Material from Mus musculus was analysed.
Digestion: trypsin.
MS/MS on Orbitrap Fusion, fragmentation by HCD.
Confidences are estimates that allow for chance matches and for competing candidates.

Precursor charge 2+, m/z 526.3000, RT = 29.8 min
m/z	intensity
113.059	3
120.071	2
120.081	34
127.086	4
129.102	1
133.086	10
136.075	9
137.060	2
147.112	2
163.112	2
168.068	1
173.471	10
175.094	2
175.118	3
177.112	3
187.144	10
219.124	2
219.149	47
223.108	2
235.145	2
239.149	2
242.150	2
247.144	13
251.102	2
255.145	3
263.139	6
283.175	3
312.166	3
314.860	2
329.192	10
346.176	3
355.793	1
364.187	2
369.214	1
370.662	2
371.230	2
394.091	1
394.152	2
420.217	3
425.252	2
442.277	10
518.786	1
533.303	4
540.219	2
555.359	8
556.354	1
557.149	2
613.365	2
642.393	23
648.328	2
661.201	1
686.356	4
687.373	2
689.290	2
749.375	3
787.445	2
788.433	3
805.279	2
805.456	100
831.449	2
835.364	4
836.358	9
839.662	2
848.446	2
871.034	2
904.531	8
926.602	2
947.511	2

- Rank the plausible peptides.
  FVYSLLGPR
Confidence: 99%

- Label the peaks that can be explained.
  175.12	y1
329.19	y3
442.28	y4
555.36	y5
642.39	y6
805.46	y7
904.53	y8
247.14	b2
255.15	y2-NH3
312.17	y3-NH3
425.25	y4-NH3
787.45	y7-H2O
788.43	y7-NH3
219.15	a2
223.11	internal YS-CO
235.15	internal VY-CO
251.10	internal YS
263.14	internal VY
346.18	internal YSL-H2O
364.19	internal YSL
371.23	internal SLLG
120.08	F immonium
136.08	Y immonium

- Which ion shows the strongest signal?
  That's y7 at m/z 805.456, in other words the last 7 residues (YSLLGPR), charge 1+.

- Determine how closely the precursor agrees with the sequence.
  The calculated m/z equals 526.3004; accordingly, the error equals -0.7 ppm.